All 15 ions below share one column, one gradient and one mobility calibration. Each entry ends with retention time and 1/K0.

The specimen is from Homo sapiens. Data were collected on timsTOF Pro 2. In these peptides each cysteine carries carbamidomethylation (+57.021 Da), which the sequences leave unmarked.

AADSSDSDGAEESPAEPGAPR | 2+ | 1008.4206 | 25.2 min | 1.092
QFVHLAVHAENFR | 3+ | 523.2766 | 50.6 min | 0.862
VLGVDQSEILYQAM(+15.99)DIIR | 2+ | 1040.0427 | 103.7 min | 1.207
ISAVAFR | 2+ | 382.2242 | 77.2 min | 0.719
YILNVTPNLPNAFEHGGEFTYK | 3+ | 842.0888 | 92.5 min | 0.962
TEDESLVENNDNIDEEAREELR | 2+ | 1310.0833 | 59.3 min | 1.300
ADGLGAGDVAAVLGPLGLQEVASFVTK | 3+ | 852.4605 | 105.5 min | 1.122
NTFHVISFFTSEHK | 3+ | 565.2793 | 69.1 min | 0.828
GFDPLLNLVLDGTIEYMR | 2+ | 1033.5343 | 105.7 min | 1.193
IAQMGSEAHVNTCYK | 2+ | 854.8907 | 30.7 min | 1.101
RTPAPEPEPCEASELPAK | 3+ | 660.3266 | 40.2 min | 0.906
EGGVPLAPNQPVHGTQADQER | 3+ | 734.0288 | 40.5 min | 0.902
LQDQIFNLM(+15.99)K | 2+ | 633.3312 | 65.4 min | 0.937
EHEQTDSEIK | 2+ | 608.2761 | 9.3 min | 0.910
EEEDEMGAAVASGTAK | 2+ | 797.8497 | 35.2 min | 1.003